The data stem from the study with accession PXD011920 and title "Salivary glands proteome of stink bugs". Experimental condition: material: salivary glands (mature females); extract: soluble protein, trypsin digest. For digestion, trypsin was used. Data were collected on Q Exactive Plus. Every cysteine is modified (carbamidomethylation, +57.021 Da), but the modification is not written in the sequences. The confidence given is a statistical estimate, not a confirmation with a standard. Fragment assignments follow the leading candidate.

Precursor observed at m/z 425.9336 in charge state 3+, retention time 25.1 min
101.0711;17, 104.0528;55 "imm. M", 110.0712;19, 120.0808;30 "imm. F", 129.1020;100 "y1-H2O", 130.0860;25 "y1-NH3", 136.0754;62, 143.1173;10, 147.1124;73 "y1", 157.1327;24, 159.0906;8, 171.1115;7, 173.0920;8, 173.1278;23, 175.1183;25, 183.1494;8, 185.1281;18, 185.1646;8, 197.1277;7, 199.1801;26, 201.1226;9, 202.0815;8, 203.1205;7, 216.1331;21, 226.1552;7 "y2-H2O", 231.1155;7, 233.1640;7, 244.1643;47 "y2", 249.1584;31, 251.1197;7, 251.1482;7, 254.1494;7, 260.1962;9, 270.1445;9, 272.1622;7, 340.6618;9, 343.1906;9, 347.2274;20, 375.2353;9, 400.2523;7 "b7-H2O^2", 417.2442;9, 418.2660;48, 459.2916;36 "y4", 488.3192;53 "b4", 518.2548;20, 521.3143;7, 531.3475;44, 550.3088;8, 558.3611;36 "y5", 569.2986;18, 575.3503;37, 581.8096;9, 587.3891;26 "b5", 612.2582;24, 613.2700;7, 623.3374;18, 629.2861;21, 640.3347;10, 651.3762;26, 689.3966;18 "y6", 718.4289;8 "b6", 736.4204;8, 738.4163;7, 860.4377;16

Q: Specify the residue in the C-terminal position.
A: It is lysine (K).

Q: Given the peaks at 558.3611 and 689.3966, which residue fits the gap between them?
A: Measured gap 131.0355 versus residue mass 131.0405: a match to methionine (M).

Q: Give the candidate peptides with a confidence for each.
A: KFIVVMVSKPK - very strong
Apparently also in the isolation window: KEENQLIASLK [z=3] - y2 260.1962, y3 347.2274, y4 418.2660, y5 531.3475, b5 629.2861